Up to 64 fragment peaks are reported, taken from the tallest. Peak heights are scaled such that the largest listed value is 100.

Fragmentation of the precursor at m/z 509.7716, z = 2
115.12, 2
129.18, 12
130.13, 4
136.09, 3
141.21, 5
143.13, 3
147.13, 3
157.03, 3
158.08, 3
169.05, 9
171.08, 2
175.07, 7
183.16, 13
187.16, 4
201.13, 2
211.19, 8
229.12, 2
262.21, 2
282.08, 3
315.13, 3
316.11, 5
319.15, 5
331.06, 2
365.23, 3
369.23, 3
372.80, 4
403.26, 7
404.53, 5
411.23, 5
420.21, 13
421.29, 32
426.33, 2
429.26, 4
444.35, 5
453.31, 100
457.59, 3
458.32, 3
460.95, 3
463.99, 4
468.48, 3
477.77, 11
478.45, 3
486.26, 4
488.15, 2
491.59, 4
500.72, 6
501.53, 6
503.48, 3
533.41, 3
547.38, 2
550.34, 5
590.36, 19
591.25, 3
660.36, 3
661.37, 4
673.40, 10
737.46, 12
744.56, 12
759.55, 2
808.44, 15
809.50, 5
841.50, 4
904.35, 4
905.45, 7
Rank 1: LPAM[Oxidation]GIGTSR
Chance of being right: 99%
Chemical formula: C42H75N13O14S | Monoisotopic mass: 1017.5277 Da | Explained intensity: 51% | Backbone bonds with an ion: 8 of 9 | Neutral mass: 1017.529 Da
Annotation: 158.08 y1-NH3; 175.07 y1; 183.16 a2; 211.19 b2; 262.21 y2; 403.26 y4-NH3; 411.23 b4-H2O; 420.21 y4; 429.26 b4; 453.31 y9²⁺; 458.32 a5; 486.26 b5; 533.41 y5; 590.36 y6; 591.25 y6 M+1; 737.46 y7; 808.44 y8; 809.50 y8 M+1; 905.45 y9

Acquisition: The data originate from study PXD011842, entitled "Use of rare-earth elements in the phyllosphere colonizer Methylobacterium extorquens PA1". The sample under study is from Methylorubrum extorquens PA1. Conditions of this sample: strain: PA1; material: bacterial cells; setting: in planta (Arabidopsis thaliana phyllosphere). The enzyme used for digestion was trypsin. The instrument in this experiment was Orbitrap Fusion; ions were fragmented by HCD. The fragment scans are low resolution (about ±0.5 m/z).